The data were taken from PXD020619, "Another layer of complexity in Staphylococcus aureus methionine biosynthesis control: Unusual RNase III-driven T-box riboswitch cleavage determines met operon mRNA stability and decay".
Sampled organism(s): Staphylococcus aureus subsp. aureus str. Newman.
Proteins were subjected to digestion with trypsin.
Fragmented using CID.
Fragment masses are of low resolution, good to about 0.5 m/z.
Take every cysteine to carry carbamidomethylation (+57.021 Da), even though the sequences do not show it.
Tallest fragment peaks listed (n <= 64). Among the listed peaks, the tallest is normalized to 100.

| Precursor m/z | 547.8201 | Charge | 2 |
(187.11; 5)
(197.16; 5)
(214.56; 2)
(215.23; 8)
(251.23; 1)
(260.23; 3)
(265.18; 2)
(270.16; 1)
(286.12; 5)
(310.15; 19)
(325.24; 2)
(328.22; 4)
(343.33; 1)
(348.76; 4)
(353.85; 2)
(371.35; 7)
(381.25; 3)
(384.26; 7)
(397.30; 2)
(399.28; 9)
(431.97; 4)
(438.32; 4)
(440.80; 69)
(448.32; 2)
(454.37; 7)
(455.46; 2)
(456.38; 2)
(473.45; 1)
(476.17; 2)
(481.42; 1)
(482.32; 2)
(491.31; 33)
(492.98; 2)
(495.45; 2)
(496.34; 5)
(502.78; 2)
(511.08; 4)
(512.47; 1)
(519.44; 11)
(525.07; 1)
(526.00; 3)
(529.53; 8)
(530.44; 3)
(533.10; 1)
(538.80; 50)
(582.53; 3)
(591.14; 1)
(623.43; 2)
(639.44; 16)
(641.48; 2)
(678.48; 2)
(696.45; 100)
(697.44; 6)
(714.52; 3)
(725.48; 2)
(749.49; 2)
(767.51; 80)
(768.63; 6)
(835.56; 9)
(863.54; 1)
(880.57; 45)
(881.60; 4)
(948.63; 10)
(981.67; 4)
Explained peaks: y2 +LK = 260.23; y3 +H = 397.30; y4 +G = 454.37; y5 +Q = 582.53; y6 +G = 639.44; y7 +G = 696.45; y7 2+ = 348.76; y8 +A = 767.51; y8 2+ = 384.26; y9 +I = 880.57; y9 2+ = 440.80; y10 +T = 981.67; y10 2+ = 491.31; b2 +IT = 215.23; b3 +I = 328.22; b4 +A = 399.28; b5 +G = 456.38; b7 +GQ = 641.48; b9 +GH = 835.56; b10 +L = 948.63; y7-H2O = 678.48; y8-H2O = 749.49; b2-H2O = 197.16; b3-H2O = 310.15; b4-H2O = 381.25; b5-H2O = 438.32; b7-H2O = 623.43; a4 = 371.35; p-H2O 2+ = 538.80; y4 iso1 = 455.46; y7 iso1 = 697.44; y8 iso1 = 768.63; y9 iso1 = 881.60
Suggested sequence: ITIAGGQGHLK - 99%
Mods: none | Calculated monoisotopic mass: 1093.6244 Da | Error: +1.1 ppm | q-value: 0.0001